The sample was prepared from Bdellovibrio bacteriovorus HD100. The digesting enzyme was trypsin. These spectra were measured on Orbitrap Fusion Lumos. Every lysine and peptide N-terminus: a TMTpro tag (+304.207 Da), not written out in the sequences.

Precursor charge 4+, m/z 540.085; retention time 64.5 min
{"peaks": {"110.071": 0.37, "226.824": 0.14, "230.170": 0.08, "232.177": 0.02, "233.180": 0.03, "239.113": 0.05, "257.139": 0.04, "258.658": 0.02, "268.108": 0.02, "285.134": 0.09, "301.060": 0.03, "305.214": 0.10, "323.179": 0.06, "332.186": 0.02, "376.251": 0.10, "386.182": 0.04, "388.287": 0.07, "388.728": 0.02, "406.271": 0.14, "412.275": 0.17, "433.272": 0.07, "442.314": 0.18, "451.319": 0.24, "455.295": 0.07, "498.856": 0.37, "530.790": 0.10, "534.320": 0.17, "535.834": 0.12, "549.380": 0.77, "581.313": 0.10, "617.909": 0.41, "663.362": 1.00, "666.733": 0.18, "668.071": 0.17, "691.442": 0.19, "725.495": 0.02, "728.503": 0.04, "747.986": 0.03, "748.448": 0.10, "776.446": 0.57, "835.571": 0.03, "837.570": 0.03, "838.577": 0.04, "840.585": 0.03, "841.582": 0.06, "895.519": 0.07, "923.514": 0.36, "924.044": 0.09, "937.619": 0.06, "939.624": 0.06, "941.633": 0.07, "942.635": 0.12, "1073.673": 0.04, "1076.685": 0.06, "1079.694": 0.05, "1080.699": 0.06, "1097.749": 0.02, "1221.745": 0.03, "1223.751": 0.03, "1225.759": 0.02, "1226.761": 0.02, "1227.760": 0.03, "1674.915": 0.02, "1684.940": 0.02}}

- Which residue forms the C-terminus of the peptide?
  That is lysine (K).

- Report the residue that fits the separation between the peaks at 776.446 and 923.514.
  Measured gap 147.068 versus residue mass 147.068: a match to phenylalanine (F).

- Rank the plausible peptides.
  AGTEIFHTLKK (high, 99%)

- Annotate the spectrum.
  110.071 (Imm-H) | 239.113 (int(HT)) | 257.139 (int(FH-CO)) | 285.134 (int(FH)) | 305.214 (cleaved tag) | 376.251 (b1) | 386.182 (int(FHT)) | 412.275 (y5+++) | 433.272 (b2) | 442.314 (y2++) | 451.319 (y1) | 498.856 (y3++) | 530.790 (b7++) | 534.320 (b3) | 549.380 (y4++) | 581.313 (b8++) | 617.909 (y5++) | 663.362 (b4) | 691.442 (y6++) | 747.986 (y7++) | 748.448 (a5) | 776.446 (b5) | 895.519 (a6) | 923.514 (b6) | 1097.749 (y4)